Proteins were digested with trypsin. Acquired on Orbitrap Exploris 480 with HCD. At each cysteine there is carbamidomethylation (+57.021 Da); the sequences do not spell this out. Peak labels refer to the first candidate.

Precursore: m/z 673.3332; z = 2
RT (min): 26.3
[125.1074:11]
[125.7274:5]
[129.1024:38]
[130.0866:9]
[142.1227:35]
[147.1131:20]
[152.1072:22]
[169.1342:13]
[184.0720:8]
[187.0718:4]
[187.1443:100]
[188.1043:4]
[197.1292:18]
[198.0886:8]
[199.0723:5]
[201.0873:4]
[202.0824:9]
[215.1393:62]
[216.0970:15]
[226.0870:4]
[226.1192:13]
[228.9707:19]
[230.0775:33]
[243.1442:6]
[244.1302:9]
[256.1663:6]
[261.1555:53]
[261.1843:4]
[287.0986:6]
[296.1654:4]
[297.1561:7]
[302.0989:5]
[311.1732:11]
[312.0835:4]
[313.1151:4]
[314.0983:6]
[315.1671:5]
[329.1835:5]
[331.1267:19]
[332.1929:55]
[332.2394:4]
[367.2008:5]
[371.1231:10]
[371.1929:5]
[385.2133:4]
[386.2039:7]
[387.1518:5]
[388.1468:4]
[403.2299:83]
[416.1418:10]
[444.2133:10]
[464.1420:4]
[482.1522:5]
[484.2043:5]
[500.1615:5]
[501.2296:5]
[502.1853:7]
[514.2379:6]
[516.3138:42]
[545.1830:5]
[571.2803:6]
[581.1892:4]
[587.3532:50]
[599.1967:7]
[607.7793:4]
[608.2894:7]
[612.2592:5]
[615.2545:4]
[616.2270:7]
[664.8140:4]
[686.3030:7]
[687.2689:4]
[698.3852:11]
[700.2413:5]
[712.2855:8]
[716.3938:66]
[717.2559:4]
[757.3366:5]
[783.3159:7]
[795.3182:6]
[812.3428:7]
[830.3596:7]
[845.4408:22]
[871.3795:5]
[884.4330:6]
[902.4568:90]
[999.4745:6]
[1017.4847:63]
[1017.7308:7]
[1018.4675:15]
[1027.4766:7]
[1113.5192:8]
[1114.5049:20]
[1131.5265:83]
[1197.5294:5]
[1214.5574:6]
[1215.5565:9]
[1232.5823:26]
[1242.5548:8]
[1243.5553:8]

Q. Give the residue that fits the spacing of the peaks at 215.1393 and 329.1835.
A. They sit 114.0442 apart, and that matches asparagine (N) (residue mass 114.0429).

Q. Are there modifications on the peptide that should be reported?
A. None to report.

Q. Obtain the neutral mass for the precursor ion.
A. Computed: 1344.652 Da. Method: (m/z − 1.00728) × 2.

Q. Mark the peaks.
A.
129.1024 y1-18
130.0866 y1-17
147.1131 y1
187.0718 GE internal
187.1443 a2
188.1043 TN-28 internal
197.1292 b2-18
198.0886 TN-18 internal
201.0873 EA internal
202.0824 ND-28 internal
215.1393 b2
216.0970 TN internal
230.0775 ND internal
243.1442 y2-18
244.1302 y2-17
256.1663 ALA internal
261.1555 y2
287.0986 NDG internal
302.0989 DGE internal
311.1732 b3-18
313.1151 TND-18 internal
315.1671 y3-17
329.1835 b3
331.1267 TND internal
332.1929 y3
386.2039 y4-17
387.1518 GEEA internal
388.1468 TNDG internal
403.2299 y4
416.1418 NDGE internal
444.2133 b4
484.2043 b5-17
501.2296 b5
516.3138 y5
587.3532 y6
612.2592 b6-18
664.8140 prec-17^2+
698.3852 y7-18
716.3938 y7
812.3428 b8-18
830.3596 b8
845.4408 y8
902.4568 y9
999.4745 y10-18
1017.4847 y10
1113.5192 y11-18
1114.5049 y11-17
1131.5265 y11
1214.5574 y12-18
1215.5565 y12-17
1232.5823 y12

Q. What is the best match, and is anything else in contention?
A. LTNDGEEALAANK
Est. probability: 99%
Next best: none found

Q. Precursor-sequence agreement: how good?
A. Calculated m/z: 673.3333; error: -0.2 ppm.

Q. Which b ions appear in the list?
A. b2, b3, b4, b5 and b8.

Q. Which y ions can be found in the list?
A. y1, y2, y3, y4, y5, y6, y7, y8, y9, y10, y11 and y12.

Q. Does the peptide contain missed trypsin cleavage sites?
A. No.